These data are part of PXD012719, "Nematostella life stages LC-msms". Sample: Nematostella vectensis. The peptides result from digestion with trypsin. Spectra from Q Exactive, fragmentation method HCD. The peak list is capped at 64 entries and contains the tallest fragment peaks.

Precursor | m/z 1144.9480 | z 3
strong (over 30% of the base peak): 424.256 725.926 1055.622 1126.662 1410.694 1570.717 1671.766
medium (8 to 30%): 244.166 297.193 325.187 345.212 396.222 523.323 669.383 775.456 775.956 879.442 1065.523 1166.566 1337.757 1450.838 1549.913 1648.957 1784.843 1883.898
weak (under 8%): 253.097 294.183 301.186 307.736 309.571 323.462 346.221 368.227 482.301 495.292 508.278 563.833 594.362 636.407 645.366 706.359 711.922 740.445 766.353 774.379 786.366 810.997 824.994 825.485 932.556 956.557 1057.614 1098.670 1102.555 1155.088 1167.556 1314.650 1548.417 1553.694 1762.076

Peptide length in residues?
Peptide length = 30 residues.

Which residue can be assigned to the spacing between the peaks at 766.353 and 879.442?
The match is leucine or isoleucine (L/I): gap 113.089, residue mass 113.084.

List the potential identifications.
1. FLDRLPTLVAPGGIVVLTC(cam)PFTWLEEYTPK [near certain]

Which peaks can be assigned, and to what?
{"244.166": "y2", "345.212": "y3", "508.278": "y4", "766.353": "y6", "879.442": "y7", "1065.523": "y8", "1166.566": "y9", "1410.694": "y11", "1570.717": "y12", "1671.766": "y13", "1784.843": "y14", "1883.898": "y15", "645.366": "b5", "956.557": "b8", "1055.622": "b9", "1126.662": "b10", "563.833": "b10^2", "1337.757": "b13", "669.383": "b13^2", "1450.838": "b14", "725.926": "b14^2", "1549.913": "b15", "775.456": "b15^2", "1648.957": "b16", "824.994": "b16^2", "1762.076": "b17", "1553.694": "y12-NH3", "1098.670": "a10", "325.187": "int. VAPG", "424.256": "int. PGGIV", "523.323": "int. PGGIVV", "774.379": "int. PFTWLE", "775.956": "b15^2 M+1"}

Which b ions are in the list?
b5, b8, b9, b10, b13, b14, b15, b16 and b17.

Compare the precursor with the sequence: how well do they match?
Theoretical m/z 1144.9474; mass error +0.5 ppm.